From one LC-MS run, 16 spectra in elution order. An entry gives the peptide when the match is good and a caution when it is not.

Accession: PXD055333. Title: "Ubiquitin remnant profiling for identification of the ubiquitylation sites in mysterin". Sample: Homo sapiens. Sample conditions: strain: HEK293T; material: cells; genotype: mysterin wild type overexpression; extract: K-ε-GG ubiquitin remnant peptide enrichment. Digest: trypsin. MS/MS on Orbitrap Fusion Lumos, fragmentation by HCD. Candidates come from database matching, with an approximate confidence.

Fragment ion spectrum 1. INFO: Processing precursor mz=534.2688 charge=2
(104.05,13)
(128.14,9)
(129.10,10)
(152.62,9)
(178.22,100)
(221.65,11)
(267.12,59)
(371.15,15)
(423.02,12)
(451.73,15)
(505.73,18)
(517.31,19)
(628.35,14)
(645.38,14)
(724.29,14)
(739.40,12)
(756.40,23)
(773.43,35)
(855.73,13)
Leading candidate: MYQQK[GG]QK, probability 0.90; else MYQQKQK[GG], probability 0.05
The peaks do not settle the modification site.
Backbone bonds with an ion: 3 of 6 | Species: Homo sapiens
Fragment matches (best match): imm(M) 104.05, y1-H2O 129.10, a2 267.12, y3 517.31, y4-NH3 628.35, y4 645.38, y5-NH3 756.40, y5 773.43

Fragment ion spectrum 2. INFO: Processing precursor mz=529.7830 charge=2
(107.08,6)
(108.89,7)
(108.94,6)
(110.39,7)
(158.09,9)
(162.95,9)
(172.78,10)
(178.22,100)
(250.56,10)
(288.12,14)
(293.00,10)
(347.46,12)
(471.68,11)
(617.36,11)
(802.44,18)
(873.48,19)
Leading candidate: NAAANDK[GG]LK, probability 0.65; else NAAANDKLK[GG], probability 0.25
The peaks do not settle the modification site.
Species: Homo sapiens
Fragment matches (best match): a2 158.09, y4 617.36, y6 802.44, y7 873.48

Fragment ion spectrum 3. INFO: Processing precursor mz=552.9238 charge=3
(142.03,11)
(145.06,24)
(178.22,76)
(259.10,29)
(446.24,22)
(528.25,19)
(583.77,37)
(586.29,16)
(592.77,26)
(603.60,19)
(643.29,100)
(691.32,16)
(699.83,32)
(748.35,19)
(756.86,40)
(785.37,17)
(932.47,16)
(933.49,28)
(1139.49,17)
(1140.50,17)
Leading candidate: SGNLTEDDK[GG]HNNAK, probability 0.70; else SGNLTEDDKHNNAK[GG], probability 0.30
The peaks do not settle the modification site.
Species: Homo sapiens
Fragment matches (best match): b2 145.06, b3 259.10, y4 446.24, y8++ 528.25, y9-H2O++ 583.77, y9++ 592.77, y10++ 643.29, y11-NH3++ 691.32, y11++ 699.83, y12-NH3++ 748.35, y12++ 756.86, y13++ 785.37

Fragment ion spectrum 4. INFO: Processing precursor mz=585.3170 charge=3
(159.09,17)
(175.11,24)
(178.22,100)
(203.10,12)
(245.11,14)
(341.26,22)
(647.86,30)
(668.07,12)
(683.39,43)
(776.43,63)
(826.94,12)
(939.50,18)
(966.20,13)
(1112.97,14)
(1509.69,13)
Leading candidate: TTWAIK[GG]HAASNPSKK, probability 0.90
Backbone bonds with an ion: 5 of 14 | Species: Homo sapiens
Fragment matches: imm(W) 159.09, a2 175.11, b2 203.10, y11++ 647.86, y12++ 683.39, y13++ 776.43, y14++ 826.94, y9 939.50

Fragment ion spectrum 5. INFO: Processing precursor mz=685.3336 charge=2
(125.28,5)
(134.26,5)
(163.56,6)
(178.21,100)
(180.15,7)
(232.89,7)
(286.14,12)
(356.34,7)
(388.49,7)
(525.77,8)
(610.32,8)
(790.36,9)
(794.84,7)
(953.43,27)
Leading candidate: TTTIYEEDK[GG]R, probability 0.60; else another sequence or form, probability 0.40
Fragment matches: b3-H2O 286.14, y5 790.36, y6 953.43

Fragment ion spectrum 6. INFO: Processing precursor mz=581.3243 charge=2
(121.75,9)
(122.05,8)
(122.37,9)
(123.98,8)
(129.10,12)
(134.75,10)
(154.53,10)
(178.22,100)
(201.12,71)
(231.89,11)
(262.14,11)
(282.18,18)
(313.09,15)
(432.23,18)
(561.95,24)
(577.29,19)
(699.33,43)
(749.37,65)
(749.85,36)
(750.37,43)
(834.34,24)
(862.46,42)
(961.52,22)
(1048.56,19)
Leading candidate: ISVLGK[GG]GSMR, probability 0.90
Backbone bonds with an ion: 4 of 9 | Species: Homo sapiens
Fragment matches: b2 201.12, b3-H2O 282.18, y6 749.37, y7 862.46, y8 961.52, y9 1048.56

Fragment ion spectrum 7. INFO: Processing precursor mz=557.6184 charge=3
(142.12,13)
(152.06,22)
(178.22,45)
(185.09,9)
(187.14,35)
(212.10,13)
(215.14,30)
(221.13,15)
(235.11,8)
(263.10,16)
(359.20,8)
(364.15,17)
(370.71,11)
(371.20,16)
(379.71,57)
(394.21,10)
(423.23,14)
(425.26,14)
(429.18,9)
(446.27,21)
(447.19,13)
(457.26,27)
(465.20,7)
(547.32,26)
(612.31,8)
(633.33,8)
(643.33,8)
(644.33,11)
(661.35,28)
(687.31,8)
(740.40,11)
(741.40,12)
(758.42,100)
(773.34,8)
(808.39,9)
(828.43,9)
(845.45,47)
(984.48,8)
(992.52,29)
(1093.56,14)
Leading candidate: LTFDTTFSPNTGK[GG]K, probability 0.90; else LTFDTTFSPNTGKK[GG], probability 0.10
The peaks do not settle the modification site.
Backbone bonds with an ion: 8 of 13 | Species: Homo sapiens
Fragment matches (best match): int. SP 185.09, a2 187.14, int. PN 212.10, b2 215.14, int. FS 235.11, int. FD 263.10, int. TFD 364.15, y6-H2O++ 370.71, y6-NH3++ 371.20, y6++ 379.71, y7++ 423.23, y3 446.27, int. TFDT 465.20, y4 547.32, int. PNTGK[GG] 612.31, y5-NH3 644.33, y5 661.35, y6-H2O 740.40, y6-NH3 741.40, y6 758.42, b7-H2O 808.39, y7-NH3 828.43, y7 845.45, y8 992.52, y9 1093.56

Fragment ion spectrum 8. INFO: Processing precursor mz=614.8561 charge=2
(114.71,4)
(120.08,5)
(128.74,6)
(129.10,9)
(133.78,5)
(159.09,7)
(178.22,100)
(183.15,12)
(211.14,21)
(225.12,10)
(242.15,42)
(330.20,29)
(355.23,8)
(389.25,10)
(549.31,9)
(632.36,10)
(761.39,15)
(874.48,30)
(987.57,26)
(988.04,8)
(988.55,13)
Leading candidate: IQILEGWK[GG]K, probability 0.98
Backbone bonds with an ion: 5 of 8 | Species: Homo sapiens
Fragment matches: y1-H2O 129.10, imm(W) 159.09, b2-NH3 225.12, b2 242.15, b3 355.23, y2 389.25, y8-H2O++ 549.31, y4 632.36, y5 761.39, y6 874.48, y7 987.57

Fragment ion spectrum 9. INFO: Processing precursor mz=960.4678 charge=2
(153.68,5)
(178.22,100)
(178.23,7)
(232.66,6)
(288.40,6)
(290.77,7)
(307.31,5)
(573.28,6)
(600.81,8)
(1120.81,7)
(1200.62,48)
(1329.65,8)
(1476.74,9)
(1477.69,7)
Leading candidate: GTVEGFEPADNK[GG]C[Carbamidomethyl]LLR, probability 0.60; else another sequence or form, probability 0.40
Fragment matches: b6-H2O 573.28, y9++ 600.81, y9 1200.62, y10 1329.65, y11 1476.74

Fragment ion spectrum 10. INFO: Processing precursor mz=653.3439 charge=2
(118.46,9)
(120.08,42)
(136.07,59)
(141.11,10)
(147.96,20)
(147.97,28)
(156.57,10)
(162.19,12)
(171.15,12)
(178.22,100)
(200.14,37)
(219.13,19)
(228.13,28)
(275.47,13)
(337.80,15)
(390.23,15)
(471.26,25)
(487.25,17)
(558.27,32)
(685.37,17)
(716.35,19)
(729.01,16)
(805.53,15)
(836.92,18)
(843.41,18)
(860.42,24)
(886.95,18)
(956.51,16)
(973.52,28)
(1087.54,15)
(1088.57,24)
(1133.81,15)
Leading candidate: DK[GG]LFNQINIS, probability 0.90
Backbone bonds with an ion: 4 of 9 | Species: Homo sapiens
Fragment matches: imm(F) 120.08, y2 219.13, b3 471.26, b7++ 487.25, b6-NH3 843.41, b6 860.42, b7 973.52, b8 1087.54

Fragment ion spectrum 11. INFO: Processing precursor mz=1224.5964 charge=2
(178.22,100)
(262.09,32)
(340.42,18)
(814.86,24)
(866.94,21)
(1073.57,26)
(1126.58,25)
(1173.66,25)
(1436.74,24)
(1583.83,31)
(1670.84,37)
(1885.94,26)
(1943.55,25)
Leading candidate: NM[Oxidation]LTSSGASFTYVK[GG]EIEVWR, probability 0.90
Backbone bonds with an ion: 6 of 19 | Species: Homo sapiens
Fragment matches: b2 262.09, y7 1073.57, y10 1436.74, y11 1583.83, y12 1670.84, y15 1885.94

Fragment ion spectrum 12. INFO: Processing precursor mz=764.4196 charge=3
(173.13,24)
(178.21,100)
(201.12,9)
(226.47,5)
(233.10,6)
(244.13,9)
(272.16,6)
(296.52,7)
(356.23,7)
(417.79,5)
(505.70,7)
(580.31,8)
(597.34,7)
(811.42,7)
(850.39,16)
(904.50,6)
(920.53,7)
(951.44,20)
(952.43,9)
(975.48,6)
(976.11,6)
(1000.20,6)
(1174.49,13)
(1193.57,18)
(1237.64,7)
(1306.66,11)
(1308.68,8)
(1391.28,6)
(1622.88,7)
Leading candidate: SIATLAITTLLK[GG]TGSESSIDR, probability 0.90
Backbone bonds with an ion: 7 of 20 | Species: Homo sapiens
Fragment matches: a2 173.13, b2 201.12, b3 272.16, y14++ 811.42, y8 850.39, y9 951.44, y10 1193.57, y11 1306.66

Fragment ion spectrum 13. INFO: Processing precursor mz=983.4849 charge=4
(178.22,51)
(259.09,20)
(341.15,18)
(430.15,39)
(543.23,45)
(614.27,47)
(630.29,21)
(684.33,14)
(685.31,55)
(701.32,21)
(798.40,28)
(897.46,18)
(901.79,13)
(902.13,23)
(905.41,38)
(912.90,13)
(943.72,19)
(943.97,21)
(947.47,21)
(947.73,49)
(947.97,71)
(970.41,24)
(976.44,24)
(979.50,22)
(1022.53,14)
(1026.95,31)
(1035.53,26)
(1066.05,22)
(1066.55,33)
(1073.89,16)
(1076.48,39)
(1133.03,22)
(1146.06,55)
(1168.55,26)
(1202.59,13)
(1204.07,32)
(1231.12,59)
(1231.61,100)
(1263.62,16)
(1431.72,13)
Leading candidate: GSPNETELIESAK[GG]GIC[Carbamidomethyl]SSDILVQDRVQGYFASFAK, probability 0.60; else another sequence or form, probability 0.40
Fragment matches: y23+++ 901.79, y23+++ isotope 902.13, y33++++ 947.47, y33++++ isotope 947.73, y33++++ 2nd isotope 947.97, y18++ 1022.53, y19++ 1066.05, y19++ isotope 1066.55, y20++ 1146.06, y21++ 1202.59, y22++ 1231.12, y22++ isotope 1231.61, b23-NH3++ 1263.62

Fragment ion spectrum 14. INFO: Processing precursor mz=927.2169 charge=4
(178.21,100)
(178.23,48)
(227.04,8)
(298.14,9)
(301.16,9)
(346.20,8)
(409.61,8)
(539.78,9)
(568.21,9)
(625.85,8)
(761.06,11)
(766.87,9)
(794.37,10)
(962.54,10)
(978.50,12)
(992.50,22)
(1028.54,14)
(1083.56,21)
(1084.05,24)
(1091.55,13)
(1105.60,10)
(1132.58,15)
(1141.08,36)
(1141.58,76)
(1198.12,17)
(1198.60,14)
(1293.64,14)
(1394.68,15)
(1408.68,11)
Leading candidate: HPK[GG]C[Carbamidomethyl]LIVDFSNPEAPLEIHTAMLALDQFQEK, probability 0.90
Backbone bonds with an ion: 9 of 30 | Species: Homo sapiens
Fragment matches: int. PEA 298.14, y20+++ 761.06, y6 794.37, b7 962.54, y8 978.50, y17++ 992.50, y19-H2O++ 1083.56, y19-NH3++ 1084.05, y9 1091.55, y20-NH3++ 1132.58, y20++ 1141.08, y20++ isotope 1141.58, y21++ 1198.12, b20-NH3++ 1198.60, y11 1293.64, y12 1394.68, b11-NH3 1408.68

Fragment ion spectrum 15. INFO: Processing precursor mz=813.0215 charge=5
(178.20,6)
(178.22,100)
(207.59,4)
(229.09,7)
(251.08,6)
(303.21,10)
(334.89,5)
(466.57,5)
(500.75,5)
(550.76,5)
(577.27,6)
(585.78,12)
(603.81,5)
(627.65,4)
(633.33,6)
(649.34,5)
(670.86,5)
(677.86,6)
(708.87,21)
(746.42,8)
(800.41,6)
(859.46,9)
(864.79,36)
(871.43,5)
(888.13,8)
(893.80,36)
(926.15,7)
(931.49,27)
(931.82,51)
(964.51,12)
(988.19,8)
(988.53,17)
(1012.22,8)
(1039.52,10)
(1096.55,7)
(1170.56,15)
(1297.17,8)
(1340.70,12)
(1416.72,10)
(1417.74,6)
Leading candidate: NNWEK[GG]EIAAVISPELEHLDKTLPTMNNLISQDKR, probability 0.90
Backbone bonds with an ion: 10 of 33 | Species: Homo sapiens
Fragment matches: b2 229.09, y2 303.21, b9-NH3++ 577.27, b9++ 585.78, y5 633.33, y12++ 708.87, y6 746.42, y22+++ 864.79, y23+++ 893.80, y24+++ 931.49, y24+++ isotope 931.82, y25+++ 964.51, y26+++ 988.19, y26+++ isotope 988.53, b9 1170.56, y12 1416.72

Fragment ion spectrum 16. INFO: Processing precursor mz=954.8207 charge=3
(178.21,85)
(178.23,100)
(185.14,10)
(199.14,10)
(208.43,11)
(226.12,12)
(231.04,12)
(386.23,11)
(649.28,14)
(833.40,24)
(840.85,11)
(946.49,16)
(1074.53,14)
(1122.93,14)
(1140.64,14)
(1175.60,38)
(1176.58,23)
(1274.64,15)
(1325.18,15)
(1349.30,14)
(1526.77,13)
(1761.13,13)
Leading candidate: LTPQMFQQLMK[GG]QVTQLAIDTEER, probability 0.90
Backbone bonds with an ion: 6 of 22 | Species: Homo sapiens
Fragment matches: y5 649.28, y7 833.40, y8 946.49, y9 1074.53, y10 1175.60, y11 1274.64